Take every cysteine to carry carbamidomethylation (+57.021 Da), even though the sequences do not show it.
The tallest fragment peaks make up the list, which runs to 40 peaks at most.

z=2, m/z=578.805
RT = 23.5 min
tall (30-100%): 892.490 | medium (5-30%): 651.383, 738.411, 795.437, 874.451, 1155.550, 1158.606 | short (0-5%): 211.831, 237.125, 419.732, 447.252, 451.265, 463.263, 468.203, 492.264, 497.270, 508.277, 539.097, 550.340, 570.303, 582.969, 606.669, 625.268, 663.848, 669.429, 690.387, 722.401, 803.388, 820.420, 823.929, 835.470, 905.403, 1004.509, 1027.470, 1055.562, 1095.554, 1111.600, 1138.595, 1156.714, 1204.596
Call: YTPGSTVLYR
Confidence: 0.99
Modified residues: none
Chemical formula: C53H81N13O16
Intensity explained: 62%
Measured neutral mass: 1155.595 Da
Order not fixed by the main ion series: L8-R10
Assigned peaks:
y3 +LYR 451.265
y4 +V 550.340
y5 +T 651.383
y6 +S 738.411
y7 +G 795.437
y8 +P 892.490
y9(2+) +T 497.270
a2 237.125

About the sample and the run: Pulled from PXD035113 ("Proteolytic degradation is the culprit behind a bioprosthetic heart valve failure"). The sample analysed here came from Homo sapiens. Cleaved with trypsin. The peptides were measured on maXis.